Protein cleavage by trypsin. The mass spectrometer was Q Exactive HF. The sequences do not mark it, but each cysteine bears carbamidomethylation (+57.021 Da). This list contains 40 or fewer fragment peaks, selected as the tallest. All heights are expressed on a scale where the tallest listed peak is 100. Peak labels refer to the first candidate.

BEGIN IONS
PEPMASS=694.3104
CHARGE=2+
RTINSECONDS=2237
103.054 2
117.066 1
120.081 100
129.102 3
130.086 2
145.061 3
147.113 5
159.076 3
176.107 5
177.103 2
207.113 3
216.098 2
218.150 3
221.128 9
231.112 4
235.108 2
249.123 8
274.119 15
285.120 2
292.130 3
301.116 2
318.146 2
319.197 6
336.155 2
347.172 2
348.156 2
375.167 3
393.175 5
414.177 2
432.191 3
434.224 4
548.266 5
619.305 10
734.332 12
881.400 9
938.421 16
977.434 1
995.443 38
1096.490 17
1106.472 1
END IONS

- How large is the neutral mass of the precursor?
  First m/z − 1.00728, then × 2: 1386.606 Da.

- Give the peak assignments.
  y1 = 147.113, y2 = 218.150, y3 = 319.197, y4 = 434.224, y5 = 548.266, y6 = 619.305, y7 = 734.332, y8 = 881.400, y9 = 938.421, y10 = 995.443, y11 = 1096.490, b2 = 145.061, b3 = 292.130, b4 = 393.175, y1-H2O = 129.102, y1-NH3 = 130.086, y10-H2O = 977.434, b3-H2O = 274.119, b4-H2O = 375.167, b5-H2O = 432.191, a2 = 117.066, int(TG) = 159.076, int(SF-CO) = 207.113, int(TGG) = 216.098, int(FT-CO) = 221.128, int(FT-H2O) = 231.112, int(SF) = 235.108, int(FT) = 249.123, int(DAN) = 301.116, int(SFT-H2O) = 318.146, int(SFT) = 336.155, imm(F) = 120.081

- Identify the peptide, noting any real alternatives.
  GSFTGGFDANDTAK
Posterior probability: 0.99
Runners-up: nothing close

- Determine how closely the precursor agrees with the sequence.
  Calculated m/z 694.3099 implies an error of +0.8 ppm.

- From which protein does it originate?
  BMP family ABC transporter substrate-binding protein (F6W70_15140, A0AAD3X3H5, Microbacterium maritypicum), residues 223 to 236 (not unique: other genes encoding it, 2).

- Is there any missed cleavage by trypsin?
  Missed cleavages: none.